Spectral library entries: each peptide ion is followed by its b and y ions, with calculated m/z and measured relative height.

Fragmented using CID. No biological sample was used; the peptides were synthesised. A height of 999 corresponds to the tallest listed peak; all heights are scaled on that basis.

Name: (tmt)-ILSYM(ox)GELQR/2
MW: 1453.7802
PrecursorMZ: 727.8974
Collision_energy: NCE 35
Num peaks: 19
301.666 30 y5²⁺
303.178 50 y2
343.254 919 b1
416.262 889 y3
456.338 629 b2
543.370 360 b3
545.304 70 y4
556.774 20 y9²⁺
602.326 230 y5
706.434 350 b4
749.361 110 y6
853.469 230 b5
910.491 70 b6
912.424 240 y7
999.456 569 y8
1039.533 809 b7
1112.541 999 y9
1152.617 240 b8
1280.676 350 b9

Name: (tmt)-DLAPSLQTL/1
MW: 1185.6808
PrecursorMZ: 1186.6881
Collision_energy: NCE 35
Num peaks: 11
345.197 170 b1
458.281 360 b2
529.318 999 b3
626.371 70 b4
658.377 310 y6
713.403 320 b5
729.414 80 y7
826.487 509 b6
842.498 40 y8
954.546 789 b7
1055.593 410 b8

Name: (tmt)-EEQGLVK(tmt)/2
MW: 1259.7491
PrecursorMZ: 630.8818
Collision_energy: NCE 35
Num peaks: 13
359.213 519 b1
376.276 999 y1
387.258 10 y5²⁺
475.344 599 y2
488.255 829 b2
588.428 340 y3
616.314 490 b3
645.450 579 y4
673.335 310 b4
773.508 509 y5
786.419 729 b5
885.488 799 b6
902.551 579 y6